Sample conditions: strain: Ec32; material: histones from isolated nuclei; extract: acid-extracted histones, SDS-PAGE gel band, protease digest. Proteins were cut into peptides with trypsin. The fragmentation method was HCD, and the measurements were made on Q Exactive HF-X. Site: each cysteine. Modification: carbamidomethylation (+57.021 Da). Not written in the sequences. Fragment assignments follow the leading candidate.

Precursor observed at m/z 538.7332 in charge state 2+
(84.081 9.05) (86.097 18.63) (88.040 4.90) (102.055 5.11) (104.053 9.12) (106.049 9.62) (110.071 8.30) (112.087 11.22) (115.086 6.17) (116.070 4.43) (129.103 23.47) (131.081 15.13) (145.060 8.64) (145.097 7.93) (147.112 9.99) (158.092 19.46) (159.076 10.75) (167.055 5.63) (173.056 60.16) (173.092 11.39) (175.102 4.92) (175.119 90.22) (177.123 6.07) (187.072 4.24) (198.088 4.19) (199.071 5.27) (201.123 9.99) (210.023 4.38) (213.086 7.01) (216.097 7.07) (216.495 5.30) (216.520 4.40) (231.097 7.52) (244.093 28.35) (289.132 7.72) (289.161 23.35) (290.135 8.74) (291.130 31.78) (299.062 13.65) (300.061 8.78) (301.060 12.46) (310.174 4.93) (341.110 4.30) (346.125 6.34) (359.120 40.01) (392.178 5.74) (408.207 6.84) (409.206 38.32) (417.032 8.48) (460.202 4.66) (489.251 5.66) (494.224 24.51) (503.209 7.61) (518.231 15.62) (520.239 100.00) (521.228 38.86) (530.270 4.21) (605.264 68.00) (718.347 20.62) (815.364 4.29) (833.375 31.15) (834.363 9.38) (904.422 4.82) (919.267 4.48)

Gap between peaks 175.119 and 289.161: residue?
That is a gap of 114.042, so it matches asparagine (N) (residue mass 114.043).

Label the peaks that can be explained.
175.12 is y1, 289.16 is y2, 518.23 is y4, 605.26 is y5, 718.35 is y6, 833.38 is y7, 173.06 is b2, 244.09 is b3, 359.12 is b4, 158.09 is y1-NH3, 815.36 is y7-H2O, 341.11 is b4-H2O, 88.04 is a1, 145.06 is a2, 216.10 is a3, 159.08 is int(AD-CO), 187.07 is int(AD), 201.12 is int(IS), 86.10 is L/I immonium, 112.09 is R-NH3 immonium

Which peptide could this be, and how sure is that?
N(deam)GADISNDNR
Probability correct: 98%

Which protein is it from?
Molecular chaperones GRP78/BiP/KAR2, HSP70 superfamily (HSP, D7FQC8), residues 274 to 283.

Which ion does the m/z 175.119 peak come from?
What appears at m/z 175.119 is y1, namely the last residue (R), charge 1+.